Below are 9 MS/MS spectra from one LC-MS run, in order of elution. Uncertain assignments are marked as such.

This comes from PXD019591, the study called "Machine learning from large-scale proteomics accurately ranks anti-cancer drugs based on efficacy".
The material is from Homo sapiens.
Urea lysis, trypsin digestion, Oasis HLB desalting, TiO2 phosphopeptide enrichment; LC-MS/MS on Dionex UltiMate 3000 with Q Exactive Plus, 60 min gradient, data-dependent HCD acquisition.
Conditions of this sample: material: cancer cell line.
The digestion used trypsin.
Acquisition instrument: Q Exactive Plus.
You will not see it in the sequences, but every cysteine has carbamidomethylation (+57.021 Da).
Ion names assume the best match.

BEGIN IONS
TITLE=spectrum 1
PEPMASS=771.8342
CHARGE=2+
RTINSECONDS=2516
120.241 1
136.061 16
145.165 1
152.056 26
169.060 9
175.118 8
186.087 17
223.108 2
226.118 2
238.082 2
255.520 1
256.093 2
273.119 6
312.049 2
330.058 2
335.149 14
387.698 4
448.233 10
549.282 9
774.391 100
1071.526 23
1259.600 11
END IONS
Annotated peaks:
175.118 y1 +R
335.149 y2 +C
448.233 y3 +I
549.282 y4 +T
774.391 y6 +PQ
387.698 y6^2+
186.087 b2 +GQ
273.119 b3 +S
1071.526 y9-H3PO4
1259.600 y11-H3PO4
169.060 b2-NH3
256.093 b3-NH3
226.118 PQ internal
Shortlist:
1. GQSTDS(+79.97)LPQTICR (confidence 98%)
PTMs: phosphorylation on S6 | Species: Homo sapiens

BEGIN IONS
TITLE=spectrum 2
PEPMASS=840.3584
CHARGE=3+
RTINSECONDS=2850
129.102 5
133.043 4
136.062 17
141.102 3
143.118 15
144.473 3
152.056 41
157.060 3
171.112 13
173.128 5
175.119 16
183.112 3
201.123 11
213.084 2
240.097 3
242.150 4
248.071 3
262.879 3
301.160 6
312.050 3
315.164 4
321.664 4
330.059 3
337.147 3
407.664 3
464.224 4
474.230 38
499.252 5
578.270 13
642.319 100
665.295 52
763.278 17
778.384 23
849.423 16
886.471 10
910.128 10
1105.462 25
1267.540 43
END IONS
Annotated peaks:
175.119 y1 +R
474.230 y4 +PSD
642.319 y6 +PA
321.664 y6^2+
499.252 b6
315.164 GASV internal
133.043 immonium C(cam)
Shortlist:
1. SPGASVSSSLTS(+79.97)LCSSSSDPAPSDR (confidence 10%)
2. SPGASVS(+79.97)SSLTSLCSSSSDPAPSDR (confidence 10%)
3. S(+79.97)PGASVSSSLTSLCSSSSDPAPSDR (confidence 5%)
4. SPGASVSS(+79.97)SLTSLCSSSSDPAPSDR (confidence 5%)

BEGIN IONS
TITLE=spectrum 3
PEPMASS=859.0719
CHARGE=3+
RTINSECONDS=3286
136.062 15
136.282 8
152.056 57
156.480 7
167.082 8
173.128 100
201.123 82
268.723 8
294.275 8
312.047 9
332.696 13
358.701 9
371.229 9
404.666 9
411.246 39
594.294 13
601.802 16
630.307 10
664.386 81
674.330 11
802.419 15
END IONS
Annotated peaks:
411.246 y3 +HVR
664.386 y6 +PGV
332.696 y6^2+
201.123 b2 +SL
371.229 b4 +LG
173.128 a2
Shortlist:
1. SLLGLDSGELQSGPESSSS(+79.97)PGVHVR (confidence 30%)
2. SLLGLDSGELQSGPES(+79.97)SSSPGVHVR (confidence 5%)
3. SLLGLDSGELQSGPESS(+79.97)SSPGVHVR (confidence 5%)
4. SLLGLDSGELQS(+79.97)GPESSSSPGVHVR (confidence 5%)

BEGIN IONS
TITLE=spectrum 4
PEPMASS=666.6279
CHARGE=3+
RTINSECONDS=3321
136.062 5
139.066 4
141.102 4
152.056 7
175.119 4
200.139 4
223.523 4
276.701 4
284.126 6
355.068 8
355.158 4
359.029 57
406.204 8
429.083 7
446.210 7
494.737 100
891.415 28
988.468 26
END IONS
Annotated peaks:
175.119 y1 +R
406.204 y4 +SGS
891.415 y9
446.210 y9^2+
988.468 y10 +P
494.737 y10^2+
284.126 b3-H3PO4
355.158 b4-H3PO4
Shortlist:
1. S(+79.97)VDALDDLTPPSTAESGSR (confidence 80%)
2. SVDALDDLT(+79.97)PPSTAESGSR (confidence 5%)
Species: Homo sapiens

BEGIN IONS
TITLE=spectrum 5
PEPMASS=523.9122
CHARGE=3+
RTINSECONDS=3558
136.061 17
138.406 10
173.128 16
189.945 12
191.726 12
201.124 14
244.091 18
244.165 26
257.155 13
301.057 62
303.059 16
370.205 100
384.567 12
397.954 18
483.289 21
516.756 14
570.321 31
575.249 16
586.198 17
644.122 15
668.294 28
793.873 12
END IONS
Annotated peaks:
244.165 y2 +PK
668.294 y6
201.124 b2 +IS
575.249 b5 +MQD
370.205 y4-H3PO4
483.289 y5-H3PO4
570.321 y6-H3PO4
173.128 a2
244.091 QD internal
Shortlist:
1. ISMQDVDLSLGS(+79.97)PK (confidence 90%)
PTMs: phosphorylation on S12 | Species: Homo sapiens

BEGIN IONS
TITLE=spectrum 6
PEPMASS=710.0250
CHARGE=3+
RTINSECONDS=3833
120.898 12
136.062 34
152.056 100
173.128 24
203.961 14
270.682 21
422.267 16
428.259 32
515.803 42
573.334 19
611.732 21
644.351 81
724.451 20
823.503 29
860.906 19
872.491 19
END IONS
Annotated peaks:
428.259 y4
823.503 b9
644.351 y6-H3PO4
Shortlist:
1. KGLPLGSAVSS(+79.97)PVLFS(+79.97)PVGR (confidence 45%)
2. KGLPLGSAVS(+79.97)SPVLFS(+79.97)PVGR (confidence 10%)

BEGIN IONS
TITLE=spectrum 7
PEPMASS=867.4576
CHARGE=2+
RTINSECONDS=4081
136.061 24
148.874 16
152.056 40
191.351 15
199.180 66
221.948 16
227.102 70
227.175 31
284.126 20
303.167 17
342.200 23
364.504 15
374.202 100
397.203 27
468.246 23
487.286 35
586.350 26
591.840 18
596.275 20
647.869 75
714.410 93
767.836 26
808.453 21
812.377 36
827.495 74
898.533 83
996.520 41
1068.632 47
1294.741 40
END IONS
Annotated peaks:
812.377 y8
996.520 y10 +AL
227.175 b2 +IL
342.200 b3 +D
303.167 y3-H3PO4
374.202 y4-H3PO4
487.286 y5-H3PO4
586.350 y6-H3PO4
714.410 y8-H3PO4
827.495 y9-H3PO4
898.533 y10-H3PO4
1068.632 y12-H3PO4
1294.741 y14-H3PO4
647.869 y14-H3PO4^2+
199.180 a2
227.102 PE internal
284.126 PEG internal
468.246 PEGLA internal
Shortlist:
1. ILDPEGLALGAVIASS(+79.97)K (confidence 55%)
2. ILDPEGLALGAVIAS(+79.97)SK (confidence 45%)
Species: Homo sapiens

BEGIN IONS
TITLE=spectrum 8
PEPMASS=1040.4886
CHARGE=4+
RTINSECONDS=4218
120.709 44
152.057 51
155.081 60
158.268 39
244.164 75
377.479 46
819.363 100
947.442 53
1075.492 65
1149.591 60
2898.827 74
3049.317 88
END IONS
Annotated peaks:
244.164 y2 +PK
819.363 y7
947.442 y8 +Q
1075.492 y9 +Q
155.081 b2 +GP
1149.591 b12
Shortlist:
1. GPLPSPTAGLEESSGQGPSS(+79.97)PVALLGQVQDFQQSAECQPK (confidence 30%)
2. GPLPSPTAGLEESS(+79.97)GQGPSSPVALLGQVQDFQQSAECQPK (confidence 10%)
3. GPLPSPTAGLEESSGQGPS(+79.97)SPVALLGQVQDFQQSAECQPK (confidence 10%)
4. GPLPS(+79.97)PTAGLEESSGQGPSSPVALLGQVQDFQQSAECQPK (confidence 5%)

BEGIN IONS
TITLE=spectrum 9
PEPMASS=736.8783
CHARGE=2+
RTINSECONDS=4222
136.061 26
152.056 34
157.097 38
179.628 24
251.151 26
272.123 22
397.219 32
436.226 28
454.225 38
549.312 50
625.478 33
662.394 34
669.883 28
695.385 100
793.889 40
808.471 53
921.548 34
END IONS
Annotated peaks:
397.219 y3 +HLQ
695.385 y6 +ANL
808.471 y7 +I
921.548 y8 +L
454.225 b5-H3PO4
251.151 LH internal
272.123 PSS internal
Shortlist:
1. S(+79.97)PSSLLIANLHLQ (confidence 45%)
2. SPSS(+79.97)LLIANLHLQ (confidence 40%)
Species: Homo sapiens